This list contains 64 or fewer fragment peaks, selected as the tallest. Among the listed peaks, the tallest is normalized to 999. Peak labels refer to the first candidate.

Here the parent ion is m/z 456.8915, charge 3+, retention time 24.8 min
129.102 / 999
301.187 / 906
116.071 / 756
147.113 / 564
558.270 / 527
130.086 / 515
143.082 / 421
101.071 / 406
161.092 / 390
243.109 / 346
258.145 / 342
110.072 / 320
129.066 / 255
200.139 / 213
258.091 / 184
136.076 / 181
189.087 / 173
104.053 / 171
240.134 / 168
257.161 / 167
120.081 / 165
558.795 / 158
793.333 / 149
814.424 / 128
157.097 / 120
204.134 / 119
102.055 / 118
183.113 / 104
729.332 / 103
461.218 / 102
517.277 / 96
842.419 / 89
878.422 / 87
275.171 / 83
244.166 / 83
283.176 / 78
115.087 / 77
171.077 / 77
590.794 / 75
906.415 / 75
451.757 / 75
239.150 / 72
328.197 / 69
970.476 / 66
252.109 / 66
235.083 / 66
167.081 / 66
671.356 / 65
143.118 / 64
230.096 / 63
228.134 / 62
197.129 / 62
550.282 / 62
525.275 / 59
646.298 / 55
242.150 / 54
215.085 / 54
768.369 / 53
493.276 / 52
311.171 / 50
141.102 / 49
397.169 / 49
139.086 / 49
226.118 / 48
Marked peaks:
- 147.113: y1+ +K
- 275.171: y2+ +Q
- 451.757: y7++
- 525.275: y8++ +M[Oxidation]
- 590.794: y9++ +M
- 189.087: b2+ +ST
- 129.102: y1-H2O+
- 130.086: y1-NH3+
- 257.161: y2-H2O+
- 258.145: y2-NH3+
- 493.276: y8-CH4SO++
- 558.795: y9-CH4SO++
- 171.077: b2-H2O+
- 161.092: a2+
- 101.071: imm(Q)
- 102.055: imm(E)
- 104.053: imm(M)
ID: STMM[Oxidation]TREQIQK
How sure: 70%
Alternatives: STM[Oxidation]MTREQIQK, 25%
Protein match: Unconventional myosin-VI (Myo6, Q64331) | Location: 887-897 | Organism: Mus musculus | Precursor neutral mass: 1367.653 Da
Further peaks fit a co-eluting peptide: GANLPC[Carbamidomethyl]PGK, charge 2, m/z 457.23; its peaks: b2+ 129.066, y2+ 204.134, b3+ 243.109, y3+ 301.187, y4+ 461.218, y5+ 558.270, y6+ 671.356

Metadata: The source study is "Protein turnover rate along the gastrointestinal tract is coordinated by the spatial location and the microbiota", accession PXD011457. The material is from Mus musculus. Experimental condition: fraction: SAX fraction pH 11. Cleaved with trypsin. The fragmentation method was HCD.